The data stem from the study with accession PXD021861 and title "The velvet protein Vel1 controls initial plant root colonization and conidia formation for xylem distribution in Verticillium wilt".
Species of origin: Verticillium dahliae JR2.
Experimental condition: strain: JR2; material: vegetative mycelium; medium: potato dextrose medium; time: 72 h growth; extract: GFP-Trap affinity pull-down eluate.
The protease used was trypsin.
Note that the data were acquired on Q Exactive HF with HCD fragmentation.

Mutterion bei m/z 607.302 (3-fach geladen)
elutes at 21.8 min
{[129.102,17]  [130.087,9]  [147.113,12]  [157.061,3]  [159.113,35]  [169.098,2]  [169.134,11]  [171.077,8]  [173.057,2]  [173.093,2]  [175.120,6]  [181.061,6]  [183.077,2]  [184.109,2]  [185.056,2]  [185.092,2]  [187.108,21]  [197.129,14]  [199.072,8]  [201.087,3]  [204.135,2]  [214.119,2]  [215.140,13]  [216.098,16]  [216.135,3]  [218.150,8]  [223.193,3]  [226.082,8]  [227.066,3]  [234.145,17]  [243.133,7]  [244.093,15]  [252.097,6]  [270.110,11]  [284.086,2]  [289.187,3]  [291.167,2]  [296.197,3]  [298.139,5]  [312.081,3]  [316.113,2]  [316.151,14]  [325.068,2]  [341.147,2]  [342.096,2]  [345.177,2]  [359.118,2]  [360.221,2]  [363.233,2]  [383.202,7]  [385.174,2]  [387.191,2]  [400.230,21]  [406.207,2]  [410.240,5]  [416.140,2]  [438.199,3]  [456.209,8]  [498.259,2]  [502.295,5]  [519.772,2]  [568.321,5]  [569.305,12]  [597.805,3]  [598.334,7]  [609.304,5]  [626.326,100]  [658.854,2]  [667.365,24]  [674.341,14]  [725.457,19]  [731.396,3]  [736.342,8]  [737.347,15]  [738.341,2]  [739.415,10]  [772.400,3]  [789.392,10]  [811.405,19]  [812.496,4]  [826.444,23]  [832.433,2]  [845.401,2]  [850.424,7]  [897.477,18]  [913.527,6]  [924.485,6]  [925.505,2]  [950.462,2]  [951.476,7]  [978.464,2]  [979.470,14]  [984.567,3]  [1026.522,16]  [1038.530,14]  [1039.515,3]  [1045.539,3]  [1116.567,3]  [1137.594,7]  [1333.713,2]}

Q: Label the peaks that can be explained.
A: 147.113 = y1 +K | 218.150 = y2 +A | 289.187 = y3 +A | 360.221 = y4 +A | 216.135 = y5++ +A | 502.295 = y6 +A | 674.341 = y8 +GD | 811.405 = y9 +H | 406.207 = y9++ | 924.485 = y10 +L | 1038.530 = y11 +N | 519.772 = y11++ | 1137.594 = y12 +V | 569.305 = y12++ | 1333.713 = y14 +PV | 667.365 = y14++ | 731.396 = y16++ +GA | 244.093 = b2 +NE | 359.118 = b3 +D | 416.140 = b4 +G | 129.102 = y1-H2O | 130.087 = y1-NH3 | 658.854 = y14-NH3++ | 226.082 = b2-H2O | 227.066 = b2-NH3 | 342.096 = b3-NH3 | 216.098 = a2 | 214.119 = int AAA | 296.197 = int PVV | 341.147 = int DGAP | 410.240 = int PVVN

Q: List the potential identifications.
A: NEDGAPVVNLHGDAAAAAK
How sure: 99%
Close rivals: nothing close
Another precursor seems to contribute: SVEASIPEPQR [z=2] - 175.120 = y1 | 187.108 = b2 | 316.151 = b3 | 400.230 = y3 | 626.326 = y5 | 739.415 = y6 | 826.444 = y7 | 897.477 = y8 | 1026.522 = y9